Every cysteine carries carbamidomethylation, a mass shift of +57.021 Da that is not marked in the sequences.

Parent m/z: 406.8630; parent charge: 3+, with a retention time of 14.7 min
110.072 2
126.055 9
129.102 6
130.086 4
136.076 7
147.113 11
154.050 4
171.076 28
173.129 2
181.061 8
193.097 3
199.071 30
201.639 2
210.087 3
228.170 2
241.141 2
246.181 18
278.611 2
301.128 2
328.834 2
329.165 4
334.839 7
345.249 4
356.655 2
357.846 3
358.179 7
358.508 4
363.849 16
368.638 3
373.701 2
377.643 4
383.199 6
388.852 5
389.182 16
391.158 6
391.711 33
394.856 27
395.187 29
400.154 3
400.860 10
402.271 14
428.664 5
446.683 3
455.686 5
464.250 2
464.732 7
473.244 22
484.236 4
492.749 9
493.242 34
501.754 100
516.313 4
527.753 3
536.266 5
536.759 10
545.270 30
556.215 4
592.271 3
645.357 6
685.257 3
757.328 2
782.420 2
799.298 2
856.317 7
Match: ESGYHENGVVK (confidence 99%)
Chemical formula: C52H79N15O19 | Monoisotopic mass: 1217.5677 Da | Cleavages seen: 10 of 10
Ions assigned: {"Imm-H": 110.07, "y1-H2O": 129.10, "y1-NH3": 130.09, "Imm-Y": 136.08, "y1": 147.11, "y3 2+": 173.13, "b2-H2O": 199.07, "y4 2+": 201.64, "y2-H2O": 228.17, "y2": 246.18, "b5-H2O 2+": 278.61, "int(YH)": 301.13, "y9 3+": 334.84, "y3": 345.25, "y10 3+": 363.85, "y7-NH3 2+": 383.20, "y7 2+": 391.71, "b7-H2O 2+": 400.15, "precursor-H2O 3+": 400.86, "y4": 402.27, "b8-H2O 2+": 428.66, "y8-NH3 2+": 464.73, "y8 2+": 473.24, "y9-H2O 2+": 492.75, "y9-NH3 2+": 493.24, "y9 2+": 501.75, "y5": 516.31, "y10-H2O 2+": 536.27, "y10-NH3 2+": 536.76, "y10 2+": 545.27, "b5-H2O": 556.22, "y6": 645.36, "b6-H2O": 685.26, "y7": 782.42, "b7-H2O": 799.30, "b8-H2O": 856.32}

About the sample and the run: Conditions of this sample: run type: standard. Fragmentation type: HCD. Source: synthetic peptides.